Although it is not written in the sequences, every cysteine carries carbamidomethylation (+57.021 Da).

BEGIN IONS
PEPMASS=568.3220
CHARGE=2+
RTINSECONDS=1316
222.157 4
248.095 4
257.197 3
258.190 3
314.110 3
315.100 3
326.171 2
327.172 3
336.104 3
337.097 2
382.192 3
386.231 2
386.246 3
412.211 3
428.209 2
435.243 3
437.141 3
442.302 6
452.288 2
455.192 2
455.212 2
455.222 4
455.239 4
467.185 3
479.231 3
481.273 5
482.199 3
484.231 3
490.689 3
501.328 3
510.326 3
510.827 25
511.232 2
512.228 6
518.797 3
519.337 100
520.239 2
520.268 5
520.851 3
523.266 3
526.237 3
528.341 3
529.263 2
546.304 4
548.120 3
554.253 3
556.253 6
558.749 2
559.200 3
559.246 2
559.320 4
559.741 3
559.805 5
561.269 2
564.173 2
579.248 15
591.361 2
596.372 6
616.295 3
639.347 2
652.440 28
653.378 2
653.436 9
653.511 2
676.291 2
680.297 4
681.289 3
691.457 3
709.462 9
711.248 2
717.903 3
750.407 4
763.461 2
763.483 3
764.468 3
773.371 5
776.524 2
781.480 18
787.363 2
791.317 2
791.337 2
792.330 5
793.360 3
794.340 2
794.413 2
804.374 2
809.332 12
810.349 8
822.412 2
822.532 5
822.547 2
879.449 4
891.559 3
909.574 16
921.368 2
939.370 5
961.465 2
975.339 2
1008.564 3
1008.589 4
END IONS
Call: KKEPLIIS[Phospho]K (prob. 0.60); KKEPLILS[Phospho]K (prob. 0.35)
I/L variants: identical fragment masses.
Precursor neutral mass: 1134.629 Da
Annotated peaks (top candidate): 257.197 b2, 314.110 y2, 386.246 b3, 442.302 y4-H3PO4, 519.337 parent-H3PO4++, 559.320 parent-H2O++, 559.805 parent-NH3++, 596.372 b5, 652.440 y6-H3PO4, 691.457 b6-H2O, 709.462 b6, 750.407 y6, 781.480 y7-H3PO4, 822.547 b7, 879.449 y7, 891.559 b8-H3PO4, 909.574 y8-H3PO4

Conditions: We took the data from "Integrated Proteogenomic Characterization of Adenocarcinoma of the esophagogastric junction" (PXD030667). Species: Homo sapiens. The enzyme used for digestion was trypsin. MS/MS acquired on autoflex.